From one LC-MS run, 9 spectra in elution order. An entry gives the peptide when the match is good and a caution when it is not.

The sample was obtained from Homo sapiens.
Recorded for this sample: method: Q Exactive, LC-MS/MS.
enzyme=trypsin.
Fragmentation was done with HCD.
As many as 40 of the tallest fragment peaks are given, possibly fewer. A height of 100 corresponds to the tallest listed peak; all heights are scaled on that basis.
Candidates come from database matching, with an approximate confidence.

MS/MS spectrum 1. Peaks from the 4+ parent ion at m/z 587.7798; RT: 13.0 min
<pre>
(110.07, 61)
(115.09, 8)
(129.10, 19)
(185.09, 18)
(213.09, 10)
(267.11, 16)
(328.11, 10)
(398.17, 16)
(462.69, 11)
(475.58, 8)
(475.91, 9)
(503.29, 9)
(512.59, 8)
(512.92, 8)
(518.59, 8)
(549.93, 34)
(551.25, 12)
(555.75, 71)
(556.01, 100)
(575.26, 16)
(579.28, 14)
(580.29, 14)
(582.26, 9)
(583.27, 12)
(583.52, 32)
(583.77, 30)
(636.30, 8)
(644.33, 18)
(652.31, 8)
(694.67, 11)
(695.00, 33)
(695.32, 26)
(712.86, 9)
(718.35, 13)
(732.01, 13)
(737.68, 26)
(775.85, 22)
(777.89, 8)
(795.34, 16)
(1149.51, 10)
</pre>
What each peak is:
| m/z | ion |
|---|---|
| 110.07 | imm H |
| 583.52 | p-NH3^4 |
| 583.77 | p-NH3^4 iso1 |
| 737.68 | y17^3 |
| 129.10 | y1-H2O |
| 644.33 | y10^2 |
| 795.34 | b6 |
| 267.11 | b2 |
| 398.17 | b6^2 |
| 583.27 | p-H2O^4 |
| 462.69 | b7^2 |
| 694.67 | y16^3 |
| 712.86 | y11^2 |
| 475.91 | y11^3 iso1 |
| 475.58 | y11^3 |
| 518.59 | y12^3 |
Putative peptide: HEERQDEHGYISRC(cam)FTRK
Certainty: 90%
Calculated monoisotopic mass: 2347.0876 Da | Share of listed intensity explained: 39% | Protein match: Heat shock protein beta-1 (HSPB1, P04792) | Protein positions: 124-141

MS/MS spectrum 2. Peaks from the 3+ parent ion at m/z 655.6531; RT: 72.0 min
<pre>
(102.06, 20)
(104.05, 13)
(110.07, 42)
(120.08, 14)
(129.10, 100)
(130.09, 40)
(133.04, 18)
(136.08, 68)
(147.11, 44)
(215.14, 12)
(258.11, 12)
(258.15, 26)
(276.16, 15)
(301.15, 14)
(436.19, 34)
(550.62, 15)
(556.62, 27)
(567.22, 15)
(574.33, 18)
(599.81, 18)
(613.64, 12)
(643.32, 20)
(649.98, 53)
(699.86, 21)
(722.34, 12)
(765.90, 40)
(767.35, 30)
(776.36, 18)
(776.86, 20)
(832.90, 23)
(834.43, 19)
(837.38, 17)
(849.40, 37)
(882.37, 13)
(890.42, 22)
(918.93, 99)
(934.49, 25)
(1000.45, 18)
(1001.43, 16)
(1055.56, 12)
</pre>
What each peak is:
| m/z | ion |
|---|---|
| 129.10 | y1-H2O |
| 918.93 | y16^2 |
| 649.98 | p-NH3^3 |
| 147.11 | y1 |
| 130.09 | y1-NH3 |
| 436.19 | y3 |
| 767.35 | y6 |
| 258.15 | y2-H2O |
| 832.90 | y14^2 |
| 890.42 | y15^2 |
| 699.86 | b13^2 |
| 643.32 | b12^2 |
| 776.86 | y13^2 iso1 |
| 102.06 | imm E |
| 776.36 | y13^2 |
| 599.81 | b11^2 |
| 133.04 | imm C(cam) |
| 567.22 | y4 |
| 276.16 | y2 |
| 301.15 | b3 |
| 104.05 | imm M |
| 882.37 | y7 |
Putative peptide: KGDIVARDEVDSLMC(cam)EK
Certainty: 99%
Calculated monoisotopic mass: 1963.9343 Da | Share of listed intensity explained: 62% | Protein match: Serine/threonine-protein kinase N2 (PKN2, Q16513) | Protein positions: 690-706

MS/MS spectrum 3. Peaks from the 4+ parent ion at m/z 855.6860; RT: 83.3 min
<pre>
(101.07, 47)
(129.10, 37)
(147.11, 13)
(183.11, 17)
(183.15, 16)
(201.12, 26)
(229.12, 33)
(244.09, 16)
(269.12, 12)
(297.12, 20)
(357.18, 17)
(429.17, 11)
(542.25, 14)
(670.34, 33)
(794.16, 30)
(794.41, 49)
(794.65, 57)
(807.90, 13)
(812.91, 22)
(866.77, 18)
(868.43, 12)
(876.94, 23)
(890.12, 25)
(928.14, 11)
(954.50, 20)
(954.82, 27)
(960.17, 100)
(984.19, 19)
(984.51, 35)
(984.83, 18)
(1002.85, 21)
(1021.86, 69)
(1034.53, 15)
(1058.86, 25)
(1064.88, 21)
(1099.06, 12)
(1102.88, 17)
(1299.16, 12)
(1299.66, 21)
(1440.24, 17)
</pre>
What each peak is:
| m/z | ion |
|---|---|
| 960.17 | y26^3 |
| 1021.86 | y29^3 |
| 101.07 | imm Q |
| 129.10 | y1-H2O |
| 670.34 | y11^2 |
| 229.12 | b2 |
| 201.12 | a2 |
| 890.12 | y24^3 |
| 876.94 | y15^2 |
| 812.91 | y14^2 |
| 1299.66 | y23^2 iso1 |
| 1002.85 | y28^3 |
| 1102.88 | y31^3 |
| 357.18 | b3 |
| 244.09 | int DQ |
| 1034.53 | y18^2 |
| 542.25 | b6 |
| 147.11 | y1 |
| 1299.16 | y23^2 |
| 1099.06 | y19^2 |
| 868.43 | y15-NH3^2 |
Putative peptide: LDQGGAPLAGTNKETTIQGLDGLSERC(cam)AQYKK
Certainty: 90%
Calculated monoisotopic mass: 3418.7151 Da | Share of listed intensity explained: 57% | Protein match: Fructose-bisphosphate aldolase B (ALDOB, P05062) | Protein positions: 109-140

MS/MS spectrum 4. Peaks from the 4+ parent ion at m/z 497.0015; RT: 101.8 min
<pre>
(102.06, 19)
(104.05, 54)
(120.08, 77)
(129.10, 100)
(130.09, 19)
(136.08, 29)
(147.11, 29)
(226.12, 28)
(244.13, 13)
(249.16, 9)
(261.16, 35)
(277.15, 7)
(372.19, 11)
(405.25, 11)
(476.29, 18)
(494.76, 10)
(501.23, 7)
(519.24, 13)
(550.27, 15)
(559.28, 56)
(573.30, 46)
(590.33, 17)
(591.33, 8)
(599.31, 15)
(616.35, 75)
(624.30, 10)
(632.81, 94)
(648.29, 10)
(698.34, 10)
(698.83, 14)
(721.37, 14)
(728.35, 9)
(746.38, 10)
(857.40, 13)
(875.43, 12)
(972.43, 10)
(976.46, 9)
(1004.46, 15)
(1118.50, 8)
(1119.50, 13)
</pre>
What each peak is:
| m/z | ion |
|---|---|
| 129.10 | y1-H2O |
| 632.81 | y10^2 |
| 120.08 | imm F |
| 559.28 | y9^2 |
| 104.05 | imm M |
| 573.30 | b5-NH3 |
| 261.16 | y2 |
| 147.11 | y1 |
| 136.08 | imm Y |
| 102.06 | imm E |
| 130.09 | y1-NH3 |
| 476.29 | b4 |
| 590.33 | b5 |
| 550.27 | y9-H2O^2 |
| 721.37 | b6 |
| 698.83 | y11^2 iso1 |
| 519.24 | y4 |
| 244.13 | y2-NH3 |
| 372.19 | y3-H2O |
| 405.25 | b3 |
| 624.30 | y10-NH3^2 |
| 698.34 | y11^2 |
| 494.76 | y8^2 |
| 648.29 | y5 |
| 249.16 | int LY-CO |
| 277.15 | int LY |
| 501.23 | y4-H2O |
Putative peptide: KLYANMFERLAEEENK
Certainty: 99%
Calculated monoisotopic mass: 1983.9724 Da | Share of listed intensity explained: 77% | Protein match: Peptidyl-prolyl cis-trans isomerase FKBP4 (FKBP4, Q02790) | Protein positions: 409-424

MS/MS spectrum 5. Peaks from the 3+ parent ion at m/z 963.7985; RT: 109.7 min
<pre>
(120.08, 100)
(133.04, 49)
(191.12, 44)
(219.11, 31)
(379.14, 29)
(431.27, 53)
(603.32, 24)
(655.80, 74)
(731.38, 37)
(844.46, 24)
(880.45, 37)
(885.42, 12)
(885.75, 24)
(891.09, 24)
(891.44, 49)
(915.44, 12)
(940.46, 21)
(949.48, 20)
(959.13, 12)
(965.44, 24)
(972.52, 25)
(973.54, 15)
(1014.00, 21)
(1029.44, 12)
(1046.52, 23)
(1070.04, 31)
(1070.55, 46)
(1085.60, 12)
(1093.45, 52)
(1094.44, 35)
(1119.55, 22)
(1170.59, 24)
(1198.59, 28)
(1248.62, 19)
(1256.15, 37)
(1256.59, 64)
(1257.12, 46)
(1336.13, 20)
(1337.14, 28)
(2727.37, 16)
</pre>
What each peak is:
| m/z | ion |
|---|---|
| 120.08 | imm F |
| 431.27 | y3 |
| 133.04 | imm C(cam) |
| 1070.55 | y18^2 iso1 |
| 191.12 | a2 |
| 731.38 | y6 |
| 880.45 | y15^2 |
| 219.11 | b2 |
| 1070.04 | y18^2 |
| 379.14 | b3 |
| 972.52 | y8 |
| 844.46 | y7 |
| 603.32 | y5 |
| 891.09 | y23^3 |
| 940.46 | y16-NH3^2 |
| 1336.13 | y23^2 |
| 1085.60 | y9 |
Putative peptide: FAC(cam)N(deam)GTVIEHPEYGEVIQLQGDQRK
Certainty: 90%
Calculated monoisotopic mass: 2888.3763 Da | Share of listed intensity explained: 48%

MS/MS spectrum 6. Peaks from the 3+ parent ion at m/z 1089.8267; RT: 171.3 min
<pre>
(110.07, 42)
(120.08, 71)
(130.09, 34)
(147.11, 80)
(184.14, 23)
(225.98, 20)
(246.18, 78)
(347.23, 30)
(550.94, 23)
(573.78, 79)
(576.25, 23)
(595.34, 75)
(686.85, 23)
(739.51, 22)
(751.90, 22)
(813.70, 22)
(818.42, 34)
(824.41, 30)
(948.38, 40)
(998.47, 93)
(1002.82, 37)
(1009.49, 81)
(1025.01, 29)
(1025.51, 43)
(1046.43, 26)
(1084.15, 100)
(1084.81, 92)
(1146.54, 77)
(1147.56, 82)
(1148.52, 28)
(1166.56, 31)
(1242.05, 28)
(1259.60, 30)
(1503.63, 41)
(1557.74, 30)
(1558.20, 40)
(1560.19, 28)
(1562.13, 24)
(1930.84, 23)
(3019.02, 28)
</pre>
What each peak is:
| m/z | ion |
|---|---|
| 1084.15 | p-NH3^3 |
| 1009.49 | y9 |
| 147.11 | y1 |
| 573.78 | y10^2 |
| 246.18 | y2 |
| 1146.54 | y10 |
| 595.34 | y5 |
| 120.08 | imm F |
| 110.07 | imm H |
| 948.38 | b16^2 |
| 130.09 | y1-NH3 |
| 347.23 | y3 |
| 824.41 | y7 |
| 686.85 | y12^2 |
Putative peptide: C(cam)DARVLSEDEEDVDFDIIHNANDTFTVK
Certainty: 90%
Calculated monoisotopic mass: 3266.4674 Da | Share of listed intensity explained: 48% | Protein match: Filamin-B (FLNB, O75369) | Protein positions: 783-810

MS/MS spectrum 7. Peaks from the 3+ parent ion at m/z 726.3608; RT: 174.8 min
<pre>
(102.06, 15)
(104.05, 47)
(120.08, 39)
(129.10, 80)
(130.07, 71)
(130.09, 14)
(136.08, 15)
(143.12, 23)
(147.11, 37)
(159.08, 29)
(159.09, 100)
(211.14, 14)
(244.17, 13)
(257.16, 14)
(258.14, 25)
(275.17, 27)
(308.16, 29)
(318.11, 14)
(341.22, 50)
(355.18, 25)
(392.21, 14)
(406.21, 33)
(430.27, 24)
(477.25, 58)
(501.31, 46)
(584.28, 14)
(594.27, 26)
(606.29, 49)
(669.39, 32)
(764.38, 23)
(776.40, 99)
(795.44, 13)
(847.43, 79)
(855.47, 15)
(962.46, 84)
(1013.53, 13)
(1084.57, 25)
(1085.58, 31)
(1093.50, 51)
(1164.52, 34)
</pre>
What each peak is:
| m/z | ion |
|---|---|
| 159.09 | imm W |
| 776.40 | y7 |
| 962.46 | y9 |
| 129.10 | y1-H2O |
| 847.43 | y8 |
| 477.25 | y4 |
| 1093.50 | y10 |
| 606.29 | y5 |
| 104.05 | imm M |
| 501.31 | b5 |
| 147.11 | y1 |
| 406.21 | y3 |
| 669.39 | b7 |
| 1085.58 | b11 iso1 |
| 159.08 | int SA |
| 275.17 | y2 |
| 355.18 | int PAW |
| 258.14 | y2-NH3 |
| 1084.57 | b11 |
| 430.27 | int KTSL |
| 102.06 | imm E |
| 855.47 | b8 |
| 318.11 | int AMD |
| 257.16 | y2-H2O |
| 130.09 | y1-NH3 |
| 584.28 | int PAWSAA |
| 211.14 | int LP |
Putative peptide: AKTSLPAWSAAMDAGLEAMQK
Certainty: 99%
Calculated monoisotopic mass: 2176.0657 Da | Share of listed intensity explained: 75% | Protein match: Triokinase/FMN cyclase (TKFC, Q3LXA3) | Protein positions: 464-484

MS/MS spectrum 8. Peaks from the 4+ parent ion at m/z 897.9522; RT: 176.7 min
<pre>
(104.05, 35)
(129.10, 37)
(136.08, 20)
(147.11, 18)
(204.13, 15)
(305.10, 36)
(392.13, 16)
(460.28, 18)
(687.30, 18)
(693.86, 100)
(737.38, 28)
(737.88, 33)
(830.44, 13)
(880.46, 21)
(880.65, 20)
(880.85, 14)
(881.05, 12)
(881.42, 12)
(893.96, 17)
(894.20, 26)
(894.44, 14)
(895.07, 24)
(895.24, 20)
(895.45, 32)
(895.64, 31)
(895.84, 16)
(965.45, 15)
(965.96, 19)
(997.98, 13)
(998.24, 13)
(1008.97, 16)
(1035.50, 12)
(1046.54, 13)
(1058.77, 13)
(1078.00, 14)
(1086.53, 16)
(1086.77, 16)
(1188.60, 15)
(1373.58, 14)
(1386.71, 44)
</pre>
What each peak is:
| m/z | ion |
|---|---|
| 129.10 | y1-H2O |
| 104.05 | imm M |
| 136.08 | imm Y |
| 965.96 | y18^2 iso1 |
| 687.30 | y13^2 |
| 147.11 | y1 |
| 1008.97 | y19^2 |
| 204.13 | y2 |
| 965.45 | y18^2 |
| 1373.58 | y13 |
| 1046.54 | b9 |
| 830.44 | b14^2 |
Putative peptide: KAQLDYVDLYLIHSPMSLKPGEELSPTDEN(deam)GK
Certainty: 60%
Other contenders: other (40%)

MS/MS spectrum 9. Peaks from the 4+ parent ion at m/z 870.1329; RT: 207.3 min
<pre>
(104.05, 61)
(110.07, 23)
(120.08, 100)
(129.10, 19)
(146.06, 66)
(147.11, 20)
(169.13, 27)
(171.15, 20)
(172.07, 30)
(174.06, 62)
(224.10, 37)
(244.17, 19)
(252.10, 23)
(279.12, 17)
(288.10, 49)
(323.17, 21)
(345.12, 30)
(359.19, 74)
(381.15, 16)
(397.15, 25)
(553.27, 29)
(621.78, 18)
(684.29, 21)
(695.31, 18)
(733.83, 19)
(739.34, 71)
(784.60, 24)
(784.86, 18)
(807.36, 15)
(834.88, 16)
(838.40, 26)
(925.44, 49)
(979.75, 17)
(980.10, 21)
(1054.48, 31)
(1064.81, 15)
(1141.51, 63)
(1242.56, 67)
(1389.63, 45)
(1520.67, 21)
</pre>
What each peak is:
| m/z | ion |
|---|---|
| 120.08 | imm F |
| 359.19 | y3 |
| 739.34 | y7 |
| 1242.56 | y12 |
| 146.06 | a1 |
| 1141.51 | y11 |
| 174.06 | b1 |
| 104.05 | imm M |
| 288.10 | b2 |
| 925.44 | y9 |
| 1389.63 | y13 |
| 1054.48 | y10 |
| 345.12 | b3 |
| 172.07 | int NG |
| 553.27 | y5 |
| 838.40 | y8 |
| 110.07 | imm H |
| 1520.67 | y14 |
| 147.11 | y1 |
| 129.10 | y1-H2O |
| 621.78 | y12^2 |
| 695.31 | y13^2 |
| 979.75 | y27^3 |
| 279.12 | int FM |
| 381.15 | int GEGH |
Putative peptide: (ac)-MNGPVDGLC(cam)DHSLSEGVFMFTSESVGEGHPDK
Certainty: 90%
Calculated monoisotopic mass: 3476.4959 Da | Share of listed intensity explained: 76% | Protein match: S-adenosylmethionine synthase isoform type-1 (MAT1A, Q00266) | Protein positions: 1-32